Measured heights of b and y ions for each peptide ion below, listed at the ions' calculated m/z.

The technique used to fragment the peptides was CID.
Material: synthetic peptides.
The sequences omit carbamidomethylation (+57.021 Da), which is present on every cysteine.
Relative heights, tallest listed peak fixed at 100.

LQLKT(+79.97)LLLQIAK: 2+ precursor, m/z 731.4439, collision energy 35
218.150;12.0 [y2]  242.150;77.0 [b2]  331.234;29.0 [y3]  355.234;50.0 [b3]  445.759;2.0 [b7(2+)]  459.293;59.0 [y4]  483.329;27.0 [b4]  502.301;4.0 [b8(2+)]  554.331;19.0 [y9(2+)]  566.331;53.0 [b9(2+)]
572.377;100.0 [y5]  610.873;99.0 [y10(2+)]  622.873;8.0 [b10(2+)]  658.391;4.0 [b11(2+)]  664.343;31.0 [b5]  674.902;13.0 [y11(2+)]  685.461;78.0 [y6]  777.427;11.0 [b6]  798.545;85.0 [y7]  890.511;49.0 [b7]
979.559;49.0 [y8]  1003.595;41.0 [b8]  1107.654;38.0 [y9]  1131.654;27.0 [b9]  1220.738;54.0 [y10]  1244.738;17.0 [b10]  1315.775;13.0 [b11]

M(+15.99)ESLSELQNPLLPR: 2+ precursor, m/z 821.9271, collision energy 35
272.172;50.0 [y2]  277.085;3.0 [b2]  364.117;2.0 [b3]  385.256;22.0 [y3]  477.201;3.0 [b4]  498.340;2.0 [y4]  564.233;2.0 [b5]  595.393;61.0 [y5]  640.372;1.0 [y11(2+)]  693.276;7.0 [b6]
709.436;34.0 [y6]  806.360;11.0 [b7]  837.494;23.0 [y7]  934.419;15.0 [b8]  950.578;21.0 [y8]  1048.462;32.0 [b9]  1079.621;11.0 [y9]  1166.653;23.0 [y10]  1258.598;25.0 [b11]  1279.737;6.0 [y11]
1366.769;6.0 [y12]  1371.682;100.0 [b12]

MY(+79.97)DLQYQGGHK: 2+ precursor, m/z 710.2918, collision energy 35
263.640;2.0 [y5(2+)]  284.172;2.0 [y2]  341.193;3.0 [y3]  345.172;1.0 [y6(2+)]  375.077;22.0 [b2]  398.215;29.0 [y4]  465.743;2.0 [y8(2+)]  490.104;86.0 [b3]  523.257;7.0 [y9(2+)]  526.273;25.0 [y5]
603.188;46.0 [b4]  637.239;7.0 [b10(2+)]  644.772;17.0 [y10(2+)]  689.337;100.0 [y6]  731.247;25.0 [b5]  817.395;43.0 [y7]  894.310;15.0 [b6]  930.479;36.0 [y8]  1022.369;18.0 [b7]  1045.506;37.0 [y9]
1079.390;3.0 [b8]  1136.412;1.0 [b9]  1273.471;14.0 [b10]  1288.536;3.0 [y10]

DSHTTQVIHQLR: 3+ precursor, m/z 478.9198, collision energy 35
175.119;5.3 [y1]  203.066;1.8 [b2]  277.164;29.8 [y4(2+)]  288.203;7.0 [y2]  333.706;15.8 [y5(2+)]  335.643;3.5 [b6(2+)]  340.125;7.0 [b3]  383.240;5.3 [y6(2+)]  385.177;5.3 [b7(2+)]  416.262;29.8 [y3]
441.173;91.3 [b4]  447.269;7.0 [y7(2+)]  497.793;26.3 [y8(2+)]  510.249;8.8 [b9(2+)]  542.221;1.8 [b5]  548.317;91.3 [y9(2+)]  553.320;100.0 [y4]  574.278;5.3 [b10(2+)]  616.847;21.1 [y10(2+)]  630.820;3.5 [b11(2+)]
666.405;26.3 [y5]  670.279;12.3 [b6]  765.473;7.0 [y6]  769.348;26.3 [b7]  882.432;7.0 [b8]

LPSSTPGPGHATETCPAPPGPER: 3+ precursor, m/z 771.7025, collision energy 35
278.148;1.0 [y5(2+)]  298.176;3.0 [b3]  326.674;12.0 [y6(2+)]  362.193;2.0 [y7(2+)]  385.208;3.0 [b4]  401.214;4.0 [y3]  410.719;11.0 [y8(2+)]  458.236;8.0 [y4]  466.235;3.0 [b10(2+)]  486.256;9.0 [b5]
490.735;5.0 [y9(2+)]  501.754;4.0 [b11(2+)]  541.258;4.0 [y10(2+)]  552.278;5.0 [b12(2+)]  555.289;10.0 [y5]  583.309;5.0 [b6]  616.799;6.0 [b13(2+)]  640.330;4.0 [b7]  652.341;65.0 [y6]  656.304;8.0 [y12(2+)]
667.323;7.0 [b14(2+)]  691.822;7.0 [y13(2+)]  723.378;12.0 [y7]  737.383;6.0 [b8]  747.338;39.0 [b15(2+)]  760.352;10.0 [y14(2+)]  788.862;2.0 [y15(2+)]  795.865;6.0 [b16(2+)]  820.431;100.0 [y8]  831.383;42.0 [b17(2+)]
837.389;5.0 [y16(2+)]  865.899;7.0 [y17(2+)]  879.909;1.0 [b18(2+)]  914.426;77.0 [y18(2+)]  931.463;6.0 [b10]  956.947;5.0 [b20(2+)]  964.950;8.0 [y19(2+)]  980.462;13.0 [y9]  1002.500;5.0 [b11]  1005.473;2.0 [b21(2+)]
1008.466;7.0 [y20(2+)]  1051.982;20.0 [y21(2+)]  1069.994;7.0 [b22(2+)]  1081.510;7.0 [y10]  1100.508;2.0 [y22(2+)]  1103.548;3.0 [b12]  1210.552;3.0 [y11]  1232.591;4.0 [b13]  1311.600;5.0 [y12]  1333.638;4.0 [b14]
1493.669;3.0 [b15]  1661.759;2.0 [b17]

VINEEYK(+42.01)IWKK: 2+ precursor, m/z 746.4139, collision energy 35
275.208;5.0 [y2]  327.203;4.0 [b3]  372.742;5.0 [y5(2+)]  456.245;3.0 [b4]  461.287;22.0 [y3]  518.795;2.0 [y7(2+)]  574.371;21.0 [y4]  583.316;4.0 [y8(2+)]  585.288;5.0 [b5]  640.338;100.0 [y9(2+)]
673.361;2.0 [b10(2+)]  696.880;30.0 [y10(2+)]  907.540;42.0 [y6]  918.457;14.0 [b7]  1031.541;17.0 [b8]  1036.583;32.0 [y7]  1165.625;18.0 [y8]  1217.620;16.0 [b9]  1279.668;47.0 [y9]